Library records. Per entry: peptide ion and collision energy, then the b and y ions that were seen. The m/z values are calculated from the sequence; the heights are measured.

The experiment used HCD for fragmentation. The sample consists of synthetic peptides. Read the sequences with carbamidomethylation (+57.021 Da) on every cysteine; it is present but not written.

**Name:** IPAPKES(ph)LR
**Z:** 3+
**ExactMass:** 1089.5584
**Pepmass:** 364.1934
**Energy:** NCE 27
405.199 1.000 = y6^2
809.392 0.330 = y6
489.244 0.220 = y8^2
288.203 0.200 = y2
440.718 0.190 = y7^2
175.119 0.090 = y1
356.673 0.040 = y5^2
455.201 0.040 = y3
584.244 0.040 = y4
880.429 0.040 = y7
211.144 0.030 = b2

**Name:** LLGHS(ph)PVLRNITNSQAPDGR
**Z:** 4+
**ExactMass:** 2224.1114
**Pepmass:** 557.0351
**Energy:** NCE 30
444.220 1.000 = y4
515.257 0.510 = y5
232.140 0.430 = y2
222.614 0.420 = y4^2
748.393 0.330 = b13^2
640.847 0.280 = b11^2
528.275 0.170 = b14^3
791.909 0.160 = b14^2
691.371 0.130 = b12^2
855.938 0.110 = b15^2
347.167 0.100 = y3
643.316 0.090 = y6
227.175 0.060 = b2
584.305 0.060 = b10^2
730.348 0.060 = y7
784.375 0.050 = b7
258.132 0.040 = y5^2
499.264 0.040 = b13^3
175.119 0.030 = y1

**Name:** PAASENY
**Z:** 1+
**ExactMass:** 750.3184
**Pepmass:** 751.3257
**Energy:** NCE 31
240.134 1.000 = b3
169.097 0.830 = b2
296.124 0.630 = y2
327.166 0.500 = b4
456.209 0.450 = b5
570.252 0.230 = b6
182.081 0.140 = y1
512.199 0.120 = y4

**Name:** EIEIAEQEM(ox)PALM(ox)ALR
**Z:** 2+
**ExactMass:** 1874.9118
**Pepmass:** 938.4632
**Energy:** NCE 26
787.449 1.000 = y7
372.177 0.680 = b3
1191.586 0.530 = y10
1320.629 0.510 = y11
1391.666 0.490 = y12
934.485 0.480 = y8
1063.527 0.420 = y9
243.134 0.270 = b2
506.276 0.250 = y4
485.261 0.220 = b4
359.240 0.210 = y3
175.119 0.150 = y1
556.298 0.140 = b5
619.360 0.140 = y5
685.340 0.120 = b6
942.441 0.110 = b8

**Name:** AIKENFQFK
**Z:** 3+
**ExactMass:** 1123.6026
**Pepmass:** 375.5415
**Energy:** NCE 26
470.748 1.000 = y7^2
812.394 0.450 = y6
527.290 0.320 = y8^2
294.181 0.300 = y2
147.113 0.200 = y1
683.351 0.160 = y5
569.308 0.140 = y4
422.240 0.130 = y3
556.309 0.130 = b5
185.128 0.080 = b2
442.266 0.070 = b4
940.489 0.060 = y7
285.158 0.040 = y4^2
313.223 0.020 = b3
352.192 0.020 = b6^2
703.377 0.020 = b6

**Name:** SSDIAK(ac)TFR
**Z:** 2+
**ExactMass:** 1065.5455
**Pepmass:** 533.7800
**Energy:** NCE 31
664.378 1.000 = y5
290.098 0.360 = b3
593.341 0.360 = y4
892.489 0.300 = y7
777.462 0.230 = y6
423.235 0.190 = y3
175.071 0.100 = b2
322.187 0.070 = y2
175.119 0.060 = y1
403.182 0.040 = b4
332.692 0.030 = y5^2
389.235 0.030 = y6^2
474.219 0.020 = b5
979.521 0.020 = y8

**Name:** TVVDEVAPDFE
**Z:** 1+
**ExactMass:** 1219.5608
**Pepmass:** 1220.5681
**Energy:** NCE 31
507.209 1.000 = y4
578.246 0.430 = y5
544.261 0.360 = b5
295.129 0.310 = y2
201.123 0.230 = b2
643.330 0.130 = b6
415.219 0.120 = b4
300.192 0.090 = b3
410.156 0.060 = y3
714.367 0.060 = b7
148.060 0.020 = y1

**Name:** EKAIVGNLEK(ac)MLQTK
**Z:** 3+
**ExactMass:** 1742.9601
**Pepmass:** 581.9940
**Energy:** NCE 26
790.449 1.000 = y6
620.344 0.810 = y5
919.492 0.690 = y7
489.303 0.460 = y4
712.399 0.380 = b7
248.160 0.300 = y2
376.219 0.290 = y3
395.728 0.170 = y6^2
516.792 0.170 = y8^2
825.483 0.150 = b8
541.334 0.140 = b5
460.250 0.130 = y7^2
562.819 0.130 = b10^2
954.525 0.120 = b9
147.113 0.100 = y1
258.145 0.090 = b2
413.245 0.090 = b8^2
1032.576 0.090 = y8
442.266 0.060 = b4
602.324 0.040 = y10^2
1255.672 0.040 = b11
310.675 0.030 = y5^2
329.182 0.030 = b3
651.858 0.030 = y11^2
1203.640 0.030 = y10